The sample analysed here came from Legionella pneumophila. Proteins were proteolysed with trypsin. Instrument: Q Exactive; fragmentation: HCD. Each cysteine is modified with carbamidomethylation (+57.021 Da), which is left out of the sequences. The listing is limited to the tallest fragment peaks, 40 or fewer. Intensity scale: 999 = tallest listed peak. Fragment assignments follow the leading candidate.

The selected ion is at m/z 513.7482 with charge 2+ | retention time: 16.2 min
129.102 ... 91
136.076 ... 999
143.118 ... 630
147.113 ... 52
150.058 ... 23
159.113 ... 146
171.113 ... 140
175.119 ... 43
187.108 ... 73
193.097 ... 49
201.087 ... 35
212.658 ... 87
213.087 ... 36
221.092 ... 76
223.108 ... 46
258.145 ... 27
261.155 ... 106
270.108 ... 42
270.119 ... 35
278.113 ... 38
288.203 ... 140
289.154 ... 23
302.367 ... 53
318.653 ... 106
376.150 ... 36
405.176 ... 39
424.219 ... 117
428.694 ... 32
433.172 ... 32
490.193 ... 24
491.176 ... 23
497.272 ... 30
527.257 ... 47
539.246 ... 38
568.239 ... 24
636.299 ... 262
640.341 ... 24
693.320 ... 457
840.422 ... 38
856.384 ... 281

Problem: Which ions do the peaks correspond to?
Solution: y1-18 at 129.102, imm(Y) at 136.076, a2 at 143.118, y1 at 147.113, b2 at 171.113, internal YG-28 at 193.097, internal PD at 213.087, internal YG at 221.092, y2 at 261.155, internal GPD at 270.108, internal YN at 278.113, y5^2 at 318.653, internal PDY at 376.150, y3 at 424.219, y7^2 at 428.694, internal YGPD at 433.172, internal PDYN at 490.193, y4 at 539.246, y5 at 636.299, y6 at 693.320, y7 at 856.384

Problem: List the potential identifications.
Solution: GLYGPDYNK
ID confidence: near certain, 99%
Lower-ranked matches: -

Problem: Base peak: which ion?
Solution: m/z 136.076 is due to imm(Y), that is, the immonium ion of tyrosine.

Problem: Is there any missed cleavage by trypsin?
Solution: No site was missed.

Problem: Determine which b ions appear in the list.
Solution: b2.

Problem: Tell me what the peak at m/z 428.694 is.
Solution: m/z 428.694 is labelled y7^2, which refers to the last 7 residues (YGPDYNK), charge 2+.